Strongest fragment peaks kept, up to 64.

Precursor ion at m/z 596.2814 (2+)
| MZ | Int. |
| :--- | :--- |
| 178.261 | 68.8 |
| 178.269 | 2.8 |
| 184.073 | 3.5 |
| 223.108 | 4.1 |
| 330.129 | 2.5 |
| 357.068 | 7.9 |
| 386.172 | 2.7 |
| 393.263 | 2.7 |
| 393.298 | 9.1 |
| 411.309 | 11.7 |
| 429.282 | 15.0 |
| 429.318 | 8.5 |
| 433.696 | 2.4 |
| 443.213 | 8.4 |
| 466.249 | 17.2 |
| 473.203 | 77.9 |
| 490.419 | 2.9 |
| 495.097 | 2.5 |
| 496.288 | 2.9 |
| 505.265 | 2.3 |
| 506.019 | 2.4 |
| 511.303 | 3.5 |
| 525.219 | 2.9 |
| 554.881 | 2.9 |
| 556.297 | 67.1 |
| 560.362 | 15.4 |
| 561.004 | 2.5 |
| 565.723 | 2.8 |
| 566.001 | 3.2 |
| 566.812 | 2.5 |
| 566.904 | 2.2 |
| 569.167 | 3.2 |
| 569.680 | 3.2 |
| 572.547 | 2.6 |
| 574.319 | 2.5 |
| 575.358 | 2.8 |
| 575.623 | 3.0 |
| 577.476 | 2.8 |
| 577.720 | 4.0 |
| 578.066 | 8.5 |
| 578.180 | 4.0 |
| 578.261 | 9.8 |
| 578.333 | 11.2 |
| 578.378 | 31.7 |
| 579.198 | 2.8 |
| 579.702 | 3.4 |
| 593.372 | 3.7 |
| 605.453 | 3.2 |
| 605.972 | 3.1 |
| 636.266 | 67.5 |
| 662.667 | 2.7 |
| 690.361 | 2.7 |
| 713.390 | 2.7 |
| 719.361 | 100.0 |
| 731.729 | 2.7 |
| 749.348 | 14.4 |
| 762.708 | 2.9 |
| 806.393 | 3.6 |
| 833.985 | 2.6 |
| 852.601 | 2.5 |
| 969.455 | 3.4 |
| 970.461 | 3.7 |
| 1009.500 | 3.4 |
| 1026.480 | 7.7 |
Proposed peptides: {"EEAIIYSYGF": "99%"}
PTMs: none
Chemical formula: C57H78N10O18
Error: -1.1 ppm
Share of listed intensity explained: 53%
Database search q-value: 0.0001
Observed mass: 1190.548 Da
Order not shown by the fragments: E1-A3
Peaks accounted for:
  223.108 y2
  386.172 y3
  473.203 y4
  636.266 y5
  749.348 y6
  330.129 b3
  443.213 b4
  556.297 b5
  719.361 b6
  806.393 b7
  969.455 b8
  1026.480 b9
  970.461 b8 iso1

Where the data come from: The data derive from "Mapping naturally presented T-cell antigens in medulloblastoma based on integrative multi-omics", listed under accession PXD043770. The analysed material came from Homo sapiens. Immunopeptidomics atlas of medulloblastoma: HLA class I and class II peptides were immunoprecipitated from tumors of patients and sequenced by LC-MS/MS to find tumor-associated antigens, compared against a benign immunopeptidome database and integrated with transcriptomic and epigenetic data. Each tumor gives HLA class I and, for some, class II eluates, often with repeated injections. The sample: material: brain tumor tissue; clinical group: medulloblastoma; extract: HLA class I immunoprecipitation (W6/32). The spectra come from peptides that were not subjected to protease digestion. Data were collected with CID fragmentation on Orbitrap Fusion Lumos.